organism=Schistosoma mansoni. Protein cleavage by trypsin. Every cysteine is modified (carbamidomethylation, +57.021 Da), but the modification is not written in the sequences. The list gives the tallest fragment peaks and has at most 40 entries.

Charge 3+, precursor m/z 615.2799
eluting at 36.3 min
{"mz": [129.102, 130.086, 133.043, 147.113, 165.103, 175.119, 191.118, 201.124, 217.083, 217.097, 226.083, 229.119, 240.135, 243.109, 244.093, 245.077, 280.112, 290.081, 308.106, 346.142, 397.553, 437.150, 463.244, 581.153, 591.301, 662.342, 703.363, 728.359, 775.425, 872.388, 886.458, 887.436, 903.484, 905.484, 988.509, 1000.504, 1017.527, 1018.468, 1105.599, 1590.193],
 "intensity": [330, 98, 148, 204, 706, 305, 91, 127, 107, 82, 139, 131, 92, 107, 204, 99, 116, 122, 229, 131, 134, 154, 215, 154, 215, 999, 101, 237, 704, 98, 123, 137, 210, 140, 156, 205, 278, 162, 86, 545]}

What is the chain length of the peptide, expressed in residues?
Peptide length = 14 residues.

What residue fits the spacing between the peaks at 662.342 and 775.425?
Here the gap is 113.083, a match for leucine or isoleucine (L/I) with its residue mass of 113.084.

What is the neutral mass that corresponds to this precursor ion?
1842.818 Da. Working: subtract the proton mass 1.00728 from the m/z, then multiply by 3.

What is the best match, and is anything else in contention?
* FCEFDQNQLAQCKR, firm, 99%

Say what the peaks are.
immonium C(cam) 133.04; y1 175.12; int(QN) 243.11; int(DQ) 244.09; a2 280.11; int(CE) 290.08; b2 308.11; b3 437.15; y3 463.24; y4 591.30; y5 662.34; y6 775.43; y7-17 886.46; y7 903.48; y8-17 1000.50; y8 1017.53